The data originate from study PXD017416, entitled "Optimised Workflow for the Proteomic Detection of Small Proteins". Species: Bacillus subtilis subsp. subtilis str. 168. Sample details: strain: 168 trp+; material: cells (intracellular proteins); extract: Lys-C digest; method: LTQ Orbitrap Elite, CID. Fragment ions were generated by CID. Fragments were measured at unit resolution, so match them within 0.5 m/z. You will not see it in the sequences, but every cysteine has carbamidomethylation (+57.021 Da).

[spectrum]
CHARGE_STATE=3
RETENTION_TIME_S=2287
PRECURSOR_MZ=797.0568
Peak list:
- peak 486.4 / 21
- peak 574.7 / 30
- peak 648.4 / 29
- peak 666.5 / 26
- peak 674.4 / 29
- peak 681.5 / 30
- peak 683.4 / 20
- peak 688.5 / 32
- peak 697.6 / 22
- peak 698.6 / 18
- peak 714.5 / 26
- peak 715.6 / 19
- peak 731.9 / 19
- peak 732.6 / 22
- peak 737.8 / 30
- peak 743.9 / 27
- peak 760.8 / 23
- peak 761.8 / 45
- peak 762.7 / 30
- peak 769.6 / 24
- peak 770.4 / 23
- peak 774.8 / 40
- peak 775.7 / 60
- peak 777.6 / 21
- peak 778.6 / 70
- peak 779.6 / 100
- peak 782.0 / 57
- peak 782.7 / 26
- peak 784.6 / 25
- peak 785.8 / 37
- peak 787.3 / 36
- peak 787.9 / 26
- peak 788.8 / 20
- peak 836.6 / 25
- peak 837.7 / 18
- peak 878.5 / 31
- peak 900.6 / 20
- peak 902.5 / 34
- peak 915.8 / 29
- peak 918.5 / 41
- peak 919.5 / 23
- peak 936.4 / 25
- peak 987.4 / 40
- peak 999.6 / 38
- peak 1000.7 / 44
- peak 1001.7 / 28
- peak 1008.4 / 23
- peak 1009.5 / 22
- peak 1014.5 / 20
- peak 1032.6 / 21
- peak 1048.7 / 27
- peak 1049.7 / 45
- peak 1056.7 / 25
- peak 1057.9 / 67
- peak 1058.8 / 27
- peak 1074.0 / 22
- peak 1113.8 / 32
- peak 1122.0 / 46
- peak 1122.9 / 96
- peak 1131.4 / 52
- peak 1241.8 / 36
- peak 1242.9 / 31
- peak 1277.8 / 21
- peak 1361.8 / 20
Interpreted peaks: y5 (674.4), y7 +N[+0.9840]E (918.5), y8 +M (1049.7), y9++ +V (574.7), y10 +E (1277.8), y12++ +YL (777.6), y16++ (987.4), b7 (836.6), b8 +Y (999.6), b10 +LE (1241.8), b15++ (936.4), b18++ +ENQ (1122.0), y7-H2O (900.6), y8-NH3 (1032.6), y7 isotope (919.5), b10 isotope (1242.9)
Top hit: LFRFANSYLEVMN[+0.9840]ERENQK - 40%; or LFRFANSYLEVMNEREN[+0.9840]QK - 25%; or LFRFANSYLEVMNER[+0.9840]ENQK - 15%; or LFRFANSYLEVMNERENQ[+0.9840]K - 10%
These differ only in where the modification sits.
Organism: Bacillus subtilis
Observed mass: 2388.149 Da